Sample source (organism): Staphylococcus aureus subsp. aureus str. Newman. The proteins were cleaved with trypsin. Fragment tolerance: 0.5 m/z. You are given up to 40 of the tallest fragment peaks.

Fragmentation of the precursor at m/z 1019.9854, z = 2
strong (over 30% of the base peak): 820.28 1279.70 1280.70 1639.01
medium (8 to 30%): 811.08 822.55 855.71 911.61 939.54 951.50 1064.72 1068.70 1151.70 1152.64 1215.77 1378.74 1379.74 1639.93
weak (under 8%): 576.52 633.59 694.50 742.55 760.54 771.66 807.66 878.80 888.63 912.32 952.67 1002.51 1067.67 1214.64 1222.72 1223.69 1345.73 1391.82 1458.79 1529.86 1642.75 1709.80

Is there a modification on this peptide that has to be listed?
No modification to report.

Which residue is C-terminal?
Residue: lysine (K).

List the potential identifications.
TDLAPYVGASLEQMAEDTK
Match confidence: confident, 99%

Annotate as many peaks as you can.
576.52 (y10^2), 633.59 (a6), 694.50 (y6), 742.55 (b7-H2O), 760.54 (b7), 771.66 (y14^2), 811.08 (y15-H2O^2), 820.28 (y15^2), 822.55 (y7), 855.71 (y16^2), 888.63 (b9), 912.32 (y17^2), 951.50 (y8), 952.67 (y8 iso1), 1064.72 (y9), 1151.70 (y10), 1152.64 (y10 iso1), 1222.72 (y11), 1279.70 (y12), 1280.70 (y12 iso1), 1345.73 (b13), 1378.74 (y13), 1379.74 (y13 iso1), 1458.79 (b14-H2O), 1529.86 (b15-H2O), 1639.01 (y15), 1639.93 (y15 iso1), 1709.80 (y16)

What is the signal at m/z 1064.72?
Assignment for m/z 1064.72: y9, i.e. the last 9 residues (LEQMAEDTK), charge 1+.